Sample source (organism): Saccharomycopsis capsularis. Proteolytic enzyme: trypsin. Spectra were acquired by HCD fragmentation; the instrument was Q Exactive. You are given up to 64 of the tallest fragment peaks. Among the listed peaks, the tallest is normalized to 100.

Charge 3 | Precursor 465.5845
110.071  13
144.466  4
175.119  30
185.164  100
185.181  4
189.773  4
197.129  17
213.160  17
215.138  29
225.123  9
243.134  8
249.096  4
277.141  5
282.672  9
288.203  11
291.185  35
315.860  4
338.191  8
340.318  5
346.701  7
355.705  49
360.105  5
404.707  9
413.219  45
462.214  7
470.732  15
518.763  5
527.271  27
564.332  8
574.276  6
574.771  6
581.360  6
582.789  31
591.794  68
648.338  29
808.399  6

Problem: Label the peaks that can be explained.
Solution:
| m/z | ion |
|---|---|
| 185.164 | a2 |
| 591.794 | y9^2+ |
| 355.705 | y5^2+ |
| 413.219 | y6^2+ |
| 291.185 | y4^2+ |
| 582.789 | y9-H2O^2+ |
| 175.119 | y1 |
| 648.338 | y10^2+ |
| 215.138 | int. IE-CO |
| 527.271 | y8^2+ |
| 213.160 | b2 |
| 470.732 | y7^2+ |
| 110.071 | imm H |
| 288.203 | y2 |
| 404.707 | y6-NH3^2+ |
| 225.123 | int. IE-H2O |
| 282.672 | y4-NH3^2+ |
| 243.134 | int. IE |
| 564.332 | y4-NH3 |
| 462.214 | y7-NH3^2+ |
| 346.701 | y5-H2O^2+ |
| 581.360 | y4 |
| 808.399 | y6-NH3 |
| 360.105 | int. DDE |
| 518.763 | y8-NH3^2+ |

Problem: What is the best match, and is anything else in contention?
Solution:
1. VIEIDDEHRLR, probability 0.99